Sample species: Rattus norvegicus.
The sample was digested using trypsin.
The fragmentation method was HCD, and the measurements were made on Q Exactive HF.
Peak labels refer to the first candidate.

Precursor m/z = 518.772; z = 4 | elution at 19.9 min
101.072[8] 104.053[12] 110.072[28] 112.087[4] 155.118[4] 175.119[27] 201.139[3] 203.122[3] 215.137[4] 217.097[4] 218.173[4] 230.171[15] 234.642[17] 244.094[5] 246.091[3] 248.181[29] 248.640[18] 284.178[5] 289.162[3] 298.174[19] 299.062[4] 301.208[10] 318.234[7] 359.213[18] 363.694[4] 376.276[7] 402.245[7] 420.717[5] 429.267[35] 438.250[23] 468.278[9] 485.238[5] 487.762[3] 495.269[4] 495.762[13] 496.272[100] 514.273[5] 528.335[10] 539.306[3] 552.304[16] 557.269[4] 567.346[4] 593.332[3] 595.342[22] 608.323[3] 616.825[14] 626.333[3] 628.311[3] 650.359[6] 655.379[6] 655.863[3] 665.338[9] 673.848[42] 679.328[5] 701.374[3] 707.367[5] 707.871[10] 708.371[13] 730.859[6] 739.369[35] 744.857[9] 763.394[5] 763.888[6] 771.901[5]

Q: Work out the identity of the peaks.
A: 175.119 -> y1 | 438.250 -> y5²⁺ | 495.762 -> y6²⁺ | 552.304 -> y7²⁺ | 616.825 -> y8²⁺ | 673.848 -> y9²⁺ | 739.369 -> y10²⁺ | 359.213 -> b1 | 496.272 -> b2 | 248.640 -> b2²⁺ | 595.342 -> b3 | 298.174 -> b3²⁺ | 363.694 -> b4²⁺ | 420.717 -> b5²⁺ | 485.238 -> b6²⁺ | 665.338 -> y9-NH3²⁺ | 730.859 -> y10-NH3²⁺ | 708.371 -> b4-H2O | 468.278 -> a2 | 567.346 -> a3 | 514.273 -> precursor-H2O⁴⁺ | 244.094 -> int NE | 246.091 -> int MN | 701.374 -> int DNNK[TMT6plex] | 104.053 -> Imm-M | 110.072 -> Imm-H | 112.087 -> Imm-R-NH3 | 230.171 -> cleaved tag

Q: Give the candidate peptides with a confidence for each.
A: [TMT6plex]-EHVMNEIDNNK[TMT6plex]DR, almost certain, 99%